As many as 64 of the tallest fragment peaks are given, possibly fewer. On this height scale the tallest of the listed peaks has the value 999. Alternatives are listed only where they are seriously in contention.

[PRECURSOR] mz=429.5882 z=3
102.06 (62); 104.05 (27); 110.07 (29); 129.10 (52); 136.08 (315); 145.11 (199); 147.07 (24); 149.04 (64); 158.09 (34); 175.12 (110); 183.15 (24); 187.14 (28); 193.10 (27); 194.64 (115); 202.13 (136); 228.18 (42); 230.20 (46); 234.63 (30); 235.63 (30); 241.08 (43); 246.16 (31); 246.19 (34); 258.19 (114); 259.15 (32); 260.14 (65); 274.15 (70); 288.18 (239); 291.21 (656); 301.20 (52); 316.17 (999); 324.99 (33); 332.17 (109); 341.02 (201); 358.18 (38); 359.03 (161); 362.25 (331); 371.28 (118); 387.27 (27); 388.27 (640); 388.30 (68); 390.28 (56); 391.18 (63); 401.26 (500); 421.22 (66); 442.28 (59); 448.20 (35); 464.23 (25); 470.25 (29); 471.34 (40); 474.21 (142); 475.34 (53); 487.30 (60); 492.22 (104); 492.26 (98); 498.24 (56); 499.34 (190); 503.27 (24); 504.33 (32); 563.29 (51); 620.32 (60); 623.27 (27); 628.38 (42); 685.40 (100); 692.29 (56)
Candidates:
* (itraq4)-ILQEGVDPK(itraq4)	0.99
Modified residues: an iTRAQ 4-plex tag on the N-terminus and an iTRAQ 4-plex tag on K9 | Formula: C52[13C]6H99N13[15N]2O17 | Matched intensity: 31% | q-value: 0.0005 | Protein: Trifunctional enzyme subunit alpha, mitochondrial (Hadha, Q8BMS1) | Protein positions: 561-569 | Observed mass: 1285.743 Da | Residues the ladder does not order: V6-D7
Fragment matches:
ion	m/z
E immonium	102.06
intact tag	145.11
y2++	194.64
a1+	230.20
b1+	258.19
y1+	291.21
b2+	371.28
y2+	388.27
a3+	471.34
b3+	499.34
b4+	628.38
b5+	685.40

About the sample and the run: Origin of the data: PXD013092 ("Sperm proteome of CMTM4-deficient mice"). The sample was taken from Mus musculus. Conditions of this sample: material: sperm; itraq mix: Cmtm4 knockout and wild type. Enzyme used for proteolysis: trypsin. Acquisition was done on Q Exactive.